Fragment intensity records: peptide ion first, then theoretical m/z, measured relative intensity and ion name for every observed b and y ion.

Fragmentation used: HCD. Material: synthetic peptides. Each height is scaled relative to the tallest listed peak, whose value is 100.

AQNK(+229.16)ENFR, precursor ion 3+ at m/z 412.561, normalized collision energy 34
{582.820, 8} <y7 2+>
{565.273, 25} <y4>
{518.790, 100} <y6 2+>
{461.769, 23} <y5 2+>
{436.230, 27} <y3>
{322.187, 21} <y2>
{200.103, 24} <b2>
{175.119, 67} <y1>

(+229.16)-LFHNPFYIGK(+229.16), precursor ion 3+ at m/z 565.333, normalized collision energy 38
{953.566, 8} <y6>
{856.513, 8} <y5>
{741.424, 22} <b4>
{709.445, 45} <y4>
{627.382, 26} <b3>
{546.381, 48} <y3>
{493.276, 9} <b6 2+>
{490.323, 37} <b2>
{477.287, 2} <y6 2+>
{433.297, 67} <y2>
{419.742, 32} <b5 2+>
{376.276, 11} <y1>
{371.216, 100} <b4 2+>
{343.254, 12} <b1>
{314.194, 32} <b3 2+>

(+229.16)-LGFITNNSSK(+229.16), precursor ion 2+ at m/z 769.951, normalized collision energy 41
{1196.647, 10} <y9>
{1163.626, 2} <b9>
{1139.626, 2} <y8>
{1076.594, 3} <b8>
{992.557, 9} <y7>
{989.562, 9} <b7>
{879.473, 30} <y6>
{875.519, 12} <b6>
{778.426, 20} <y5>
{761.476, 14} <b5>
{664.383, 19} <y4>
{660.428, 34} <b4>
{550.340, 26} <y3>
{547.344, 100} <b3>
{463.308, 30} <y2>
{400.276, 73} <b2>
{376.276, 36} <y1>
{343.254, 50} <b1>